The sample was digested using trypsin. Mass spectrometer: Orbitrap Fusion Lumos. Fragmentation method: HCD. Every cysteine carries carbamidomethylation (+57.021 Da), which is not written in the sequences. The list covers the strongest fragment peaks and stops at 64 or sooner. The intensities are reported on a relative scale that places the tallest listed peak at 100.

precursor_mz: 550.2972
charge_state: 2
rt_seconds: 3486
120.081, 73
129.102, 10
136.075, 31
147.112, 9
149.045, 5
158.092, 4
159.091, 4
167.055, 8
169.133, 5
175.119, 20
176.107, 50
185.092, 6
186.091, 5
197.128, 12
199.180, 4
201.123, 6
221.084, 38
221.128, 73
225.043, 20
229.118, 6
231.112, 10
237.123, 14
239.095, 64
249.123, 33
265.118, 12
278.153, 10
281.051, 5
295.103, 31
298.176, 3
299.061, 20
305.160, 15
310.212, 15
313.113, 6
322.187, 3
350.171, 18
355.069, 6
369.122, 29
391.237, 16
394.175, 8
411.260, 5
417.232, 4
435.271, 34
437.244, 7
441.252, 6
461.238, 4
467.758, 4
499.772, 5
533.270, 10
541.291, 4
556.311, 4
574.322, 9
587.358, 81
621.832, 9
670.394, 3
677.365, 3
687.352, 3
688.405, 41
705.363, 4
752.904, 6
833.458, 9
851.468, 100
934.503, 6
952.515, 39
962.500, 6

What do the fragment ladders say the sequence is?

Precursor (2+) at m/z 550.2972: neutral mass 1098.580 Da.

y ions in order from the C-terminus, measured from water plus a proton (19.018):
y1 147.112: +128.094 = K
y2 278.153: +131.041 = M
y3 391.237: +113.084 = L/I
y5 587.358: +196.121 = a mass that would fit P + V
y6 688.405: +101.047 = T
y7 851.468: +163.063 = Y
y8 952.515: +101.047 = T
Difference between MH+ and the last y ion: 147.07 = F

Combined: FTYT[gap 196.121]LMK. These steps give only the mass of each gap. L = Leu or Ile.

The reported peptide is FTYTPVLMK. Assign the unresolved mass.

PV weighs 196.121, for the gap of 196.121.
The peptide's calculated mass is 1098.578 Da.

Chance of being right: 0.99
Peak identities:
Imm-F 120.081
y(1)-H2O 129.102
Imm-Y 136.075
y(1) 147.112
internal-PV-CO 169.133
internal-PV 197.128
a(2) 221.128
b(2)-H2O 231.112
internal-TY-CO 237.123
b(2) 249.123
internal-TY 265.118
y(2) 278.153
internal-TPV 298.176
internal-PVL 310.212
y(3) 391.237
b(3)-H2O 394.175
internal-TPVL 411.260
y(7)-H2O++ 417.232
internal-PVLM 441.252
internal-YTPV 461.238
y(8)-H2O++ 467.758
p-H2O++ 541.291
y(5) 587.358
y(6)-H2O 670.394
y(6) 688.405
y(7)-H2O 833.458
y(7) 851.468
y(8)-H2O 934.503
y(8) 952.515